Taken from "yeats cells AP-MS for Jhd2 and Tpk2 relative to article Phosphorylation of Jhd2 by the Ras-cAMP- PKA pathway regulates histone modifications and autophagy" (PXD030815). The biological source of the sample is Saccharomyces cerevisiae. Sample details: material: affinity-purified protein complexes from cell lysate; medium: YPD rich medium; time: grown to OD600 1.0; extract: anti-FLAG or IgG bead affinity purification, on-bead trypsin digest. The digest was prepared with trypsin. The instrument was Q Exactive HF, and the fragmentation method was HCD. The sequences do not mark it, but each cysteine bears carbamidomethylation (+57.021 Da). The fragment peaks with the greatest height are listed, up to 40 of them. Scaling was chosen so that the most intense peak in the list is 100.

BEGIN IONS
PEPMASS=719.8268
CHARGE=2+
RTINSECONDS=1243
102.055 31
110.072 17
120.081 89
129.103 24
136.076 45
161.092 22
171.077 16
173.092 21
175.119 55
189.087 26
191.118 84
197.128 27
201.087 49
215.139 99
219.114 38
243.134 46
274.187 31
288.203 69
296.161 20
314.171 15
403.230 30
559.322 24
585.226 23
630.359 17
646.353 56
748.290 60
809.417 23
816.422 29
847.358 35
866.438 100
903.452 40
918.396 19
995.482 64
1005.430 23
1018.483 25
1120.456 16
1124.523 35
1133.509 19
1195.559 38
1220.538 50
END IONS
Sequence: AFSDDSGENIDLR
Match confidence: 99%
Molecular formula: C59H91N17O25 | Precursor mass error: +1.3 ppm | Share of listed intensity explained: 37% | Backbone bonds with an ion: 9 of 12 | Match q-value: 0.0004 | Source protein: E3 ubiquitin-protein ligase TOM1 (TOM1, Q03280) | Taxon: Saccharomyces cerevisiae | Order not fixed by the main ion series: A1-F2, G7-E8, N9-I10
Assignments: imm F (120.081) | a2 (191.118) | y2 (288.203) | y1 (175.119) | y11 (1220.538) | y8 (903.452) | b2 (219.114) | imm E (102.055) | y3 (403.230) | y7 (816.422) | y9 (1018.483) | y10 (1133.509) | y5 (630.359)